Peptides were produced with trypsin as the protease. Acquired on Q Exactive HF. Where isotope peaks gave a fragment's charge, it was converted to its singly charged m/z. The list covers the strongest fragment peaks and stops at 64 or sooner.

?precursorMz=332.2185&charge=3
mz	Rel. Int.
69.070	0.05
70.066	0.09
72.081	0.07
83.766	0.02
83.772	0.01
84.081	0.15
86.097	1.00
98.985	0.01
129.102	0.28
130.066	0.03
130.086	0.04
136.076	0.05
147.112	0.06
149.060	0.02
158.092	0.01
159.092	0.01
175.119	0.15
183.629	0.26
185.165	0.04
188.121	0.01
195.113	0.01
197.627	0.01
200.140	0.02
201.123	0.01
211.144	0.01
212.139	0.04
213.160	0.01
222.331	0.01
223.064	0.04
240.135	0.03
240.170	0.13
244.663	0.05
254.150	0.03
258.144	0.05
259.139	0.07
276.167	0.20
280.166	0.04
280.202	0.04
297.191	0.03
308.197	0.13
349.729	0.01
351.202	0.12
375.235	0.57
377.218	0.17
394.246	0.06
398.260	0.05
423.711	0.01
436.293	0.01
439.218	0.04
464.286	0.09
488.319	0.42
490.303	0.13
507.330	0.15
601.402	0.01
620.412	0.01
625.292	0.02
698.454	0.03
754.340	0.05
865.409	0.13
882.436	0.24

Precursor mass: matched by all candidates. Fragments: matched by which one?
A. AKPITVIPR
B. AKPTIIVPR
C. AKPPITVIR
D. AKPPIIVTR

Option D.

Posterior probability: 99%
Assignments: y1 (175.119), y2 (276.167), y3 (375.235), y3++ (188.121), y4 (488.319), y4++ (244.663), y5 (601.402), y6 (698.454), y6++ (349.729), y7++ (398.260), b2 (200.140), b3 (297.191), b4 (394.246), b4++ (197.627), b5 (507.330), b6 (620.412), y1-NH3 (158.092), y2-NH3 (259.139), b3-NH3 (280.166), b4-NH3 (377.218), b5-NH3 (490.303), int(IV-CO) (185.165), int(PP) (195.113), int(VT) (201.123), int(PI) (211.144), int(IV) (213.160), int(PPI) (308.197), int(KPPI) (436.293), immonium P (70.066), immonium V (72.081), immonium K-NH3 (84.081), immonium L/I (86.097)